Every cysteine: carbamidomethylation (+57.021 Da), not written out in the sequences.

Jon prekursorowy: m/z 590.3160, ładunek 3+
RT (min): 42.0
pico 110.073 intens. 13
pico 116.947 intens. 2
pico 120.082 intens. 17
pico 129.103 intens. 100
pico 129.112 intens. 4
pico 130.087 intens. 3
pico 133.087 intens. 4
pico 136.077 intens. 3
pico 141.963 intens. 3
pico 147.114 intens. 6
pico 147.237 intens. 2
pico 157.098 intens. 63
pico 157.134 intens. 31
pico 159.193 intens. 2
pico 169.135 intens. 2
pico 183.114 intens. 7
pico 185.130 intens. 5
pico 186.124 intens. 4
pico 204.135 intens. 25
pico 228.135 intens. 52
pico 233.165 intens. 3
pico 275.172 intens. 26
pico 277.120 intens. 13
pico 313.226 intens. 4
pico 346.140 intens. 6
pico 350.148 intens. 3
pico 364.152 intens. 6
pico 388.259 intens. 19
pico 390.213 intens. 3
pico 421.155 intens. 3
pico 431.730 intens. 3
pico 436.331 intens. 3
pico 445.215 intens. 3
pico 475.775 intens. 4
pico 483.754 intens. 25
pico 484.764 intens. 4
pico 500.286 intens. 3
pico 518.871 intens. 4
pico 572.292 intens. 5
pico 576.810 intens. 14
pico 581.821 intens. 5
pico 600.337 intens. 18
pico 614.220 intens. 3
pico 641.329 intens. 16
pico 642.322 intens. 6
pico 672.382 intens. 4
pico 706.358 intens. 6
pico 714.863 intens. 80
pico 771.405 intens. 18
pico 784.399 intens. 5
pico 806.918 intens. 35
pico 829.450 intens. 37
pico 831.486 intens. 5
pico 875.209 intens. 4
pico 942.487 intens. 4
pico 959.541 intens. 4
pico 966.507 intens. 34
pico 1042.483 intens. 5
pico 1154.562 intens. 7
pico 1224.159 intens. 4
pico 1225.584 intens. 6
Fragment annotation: 147.114 y1 | 204.135 y2 | 275.172 y3 | 388.259 y4 | 600.337 y6 | 829.450 y9 | 966.507 y10 | 483.754 y10++ | 576.810 y12++ | 641.329 y13++ | 714.863 y14++ | 771.405 y15++ | 806.918 y16++ | 157.098 b2 | 228.135 b3 | 130.087 y1-NH3 | 186.124 y2-H2O | 706.358 y14-NH3++ | 129.103 a2 | 157.134 int(AI-CO) | 185.130 int(AI) | 277.120 int(FE) | 346.140 int(FES-H2O) | 364.152 int(FES) | 110.073 imm(H) | 120.082 imm(F)
Plausible peptides:
1) GVAIFESVHGTAPDIAGK [0.99]
Chemical formula: C79H125N21O25
Calculated mass: 1767.9155 Da
Bond coverage: 12 of 17
Protein match: Isocitrate dehydrogenase [NAD] subunit alpha, mitochondrial (IDH3A, P50213)
Order not fixed by the main ion series: G1-V2, S7-V8, G10-A12, P13-D14

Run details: The sample was obtained from Homo sapiens. MS/MS fragmentation: HCD.